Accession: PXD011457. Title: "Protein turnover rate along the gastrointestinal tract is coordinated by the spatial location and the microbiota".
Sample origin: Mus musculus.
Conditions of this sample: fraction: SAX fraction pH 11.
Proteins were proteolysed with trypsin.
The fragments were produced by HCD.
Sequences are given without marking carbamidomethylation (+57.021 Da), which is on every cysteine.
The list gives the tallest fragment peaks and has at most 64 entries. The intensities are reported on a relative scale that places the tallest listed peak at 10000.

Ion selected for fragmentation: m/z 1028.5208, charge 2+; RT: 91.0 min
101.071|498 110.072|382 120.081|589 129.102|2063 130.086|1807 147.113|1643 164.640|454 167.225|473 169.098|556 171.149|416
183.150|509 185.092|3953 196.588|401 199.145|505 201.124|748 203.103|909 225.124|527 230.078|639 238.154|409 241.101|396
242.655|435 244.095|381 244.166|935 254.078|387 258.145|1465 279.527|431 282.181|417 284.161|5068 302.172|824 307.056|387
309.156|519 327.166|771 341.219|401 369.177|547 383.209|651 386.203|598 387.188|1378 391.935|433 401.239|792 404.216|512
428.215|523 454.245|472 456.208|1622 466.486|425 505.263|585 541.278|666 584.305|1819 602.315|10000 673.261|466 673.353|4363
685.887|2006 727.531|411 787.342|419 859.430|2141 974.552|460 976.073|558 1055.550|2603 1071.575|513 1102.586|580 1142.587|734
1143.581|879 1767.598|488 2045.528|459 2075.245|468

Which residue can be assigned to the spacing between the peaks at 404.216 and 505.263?
The gap is 101.047, which matches threonine (T), residue mass 101.048.

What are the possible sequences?
TTVVNDNGLSPVWAPTQEK (0.99)

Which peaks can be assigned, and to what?
101.071	imm Q
129.102	y1-H2O
130.086	y1-NH3
147.113	y1
169.098	int AP
171.149	int VV-CO
185.092	b2-H2O
199.145	int VV
201.124	int TV
203.103	b2
230.078	int ND
258.145	y2-H2O
284.161	b3-H2O
302.172	b3
309.156	int PTQ-H2O
327.166	int PTQ
383.209	int PVW
386.203	y3-H2O
387.188	y3-NH3
401.239	b4
404.216	y3
428.215	int VVND
454.245	int PVWA
456.208	int PTQE
505.263	y4
584.305	y5-H2O
602.315	y5
673.353	y6
859.430	y7
1055.550	y9
1142.587	y10
1143.581	y10 isotope

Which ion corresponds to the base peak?
m/z 602.315 represents y5, namely the last 5 residues (PTQEK), charge 1+.

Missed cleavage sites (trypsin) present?
No missed cleavages.

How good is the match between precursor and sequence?
Calculation gives m/z 1028.5209, hence an error of -0.1 ppm.

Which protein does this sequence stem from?
1-phosphatidylinositol 4,5-bisphosphate phosphodiesterase gamma-2 (Plcg2, Q8CIH5), residues 1101 to 1119.